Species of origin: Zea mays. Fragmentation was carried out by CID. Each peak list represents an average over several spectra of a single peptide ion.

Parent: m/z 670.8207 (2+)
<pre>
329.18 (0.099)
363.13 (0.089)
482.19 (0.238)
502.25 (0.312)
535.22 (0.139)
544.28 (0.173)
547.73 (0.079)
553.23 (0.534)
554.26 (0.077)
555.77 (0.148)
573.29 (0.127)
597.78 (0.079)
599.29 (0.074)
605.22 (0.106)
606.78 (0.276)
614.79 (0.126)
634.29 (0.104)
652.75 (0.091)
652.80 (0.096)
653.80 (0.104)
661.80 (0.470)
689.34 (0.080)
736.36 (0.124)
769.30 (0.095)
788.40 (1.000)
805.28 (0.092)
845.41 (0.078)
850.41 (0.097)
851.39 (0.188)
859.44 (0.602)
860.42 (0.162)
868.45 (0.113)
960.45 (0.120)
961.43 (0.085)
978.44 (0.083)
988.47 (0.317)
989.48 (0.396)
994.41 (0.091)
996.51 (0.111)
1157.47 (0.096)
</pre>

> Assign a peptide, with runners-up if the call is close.
GASHEAPFSQPGR
Est. probability: 99%

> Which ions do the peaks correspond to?
y(3)	329.18
b(5)	482.19
b(6)-H2O	535.22
y(5)	544.28
b(6)	553.23
y(10)-H2O++	554.26
y(11)-H2O++	597.78
y(11)++	606.78
prec-H2O++	661.80
y(7)	788.40
y(8)	859.44
y(8) isotope	860.42
y(9)	988.47
y(9) isotope	989.48
b(10)-H2O	994.41

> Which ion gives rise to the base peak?
Ion: y(7). m/z: 788.40. Corresponds to the last 7 residues (PFSQPGR), charge 1+.

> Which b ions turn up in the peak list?
b5 and b6.

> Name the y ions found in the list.
y3, y5, y7, y8, y9 and y11.

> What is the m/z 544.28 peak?
The peak at m/z 544.28 is assigned to y(5), which represents the last 5 residues (SQPGR), charge 1+.